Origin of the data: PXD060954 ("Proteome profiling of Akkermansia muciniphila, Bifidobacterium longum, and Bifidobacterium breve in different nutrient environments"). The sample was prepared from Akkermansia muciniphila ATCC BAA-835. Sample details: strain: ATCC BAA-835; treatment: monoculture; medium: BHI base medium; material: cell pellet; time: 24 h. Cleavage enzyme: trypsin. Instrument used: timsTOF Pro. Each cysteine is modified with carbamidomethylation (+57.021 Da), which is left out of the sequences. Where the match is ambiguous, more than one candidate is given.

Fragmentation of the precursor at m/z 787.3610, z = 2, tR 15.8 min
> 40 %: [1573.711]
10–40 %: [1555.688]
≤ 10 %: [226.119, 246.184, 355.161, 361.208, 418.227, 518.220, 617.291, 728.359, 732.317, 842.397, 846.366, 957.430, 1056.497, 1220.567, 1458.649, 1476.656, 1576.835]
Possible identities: {"PQEYVDNFYGDVK": 0.99}
Modifications: none; Theoretical neutral mass: 1572.7096 Da; Precursor mass error: -1.4 ppm; Matched intensity: 91%; Bond coverage: 10 of 12; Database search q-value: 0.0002; From protein: Thioredoxin domain (Amuc_0147, B2ULU7); Taxon: Akkermansia muciniphila
Annotation: {"246.184": "y2", "361.208": "y3", "418.227": "y4", "728.359": "y6", "842.397": "y7", "957.430": "y8", "1056.497": "y9", "1476.656": "y12", "226.119": "b2", "355.161": "b3", "518.220": "b4", "617.291": "b5", "732.317": "b6", "846.366": "b7", "1458.649": "y12-H2O", "1573.711": "precursor"}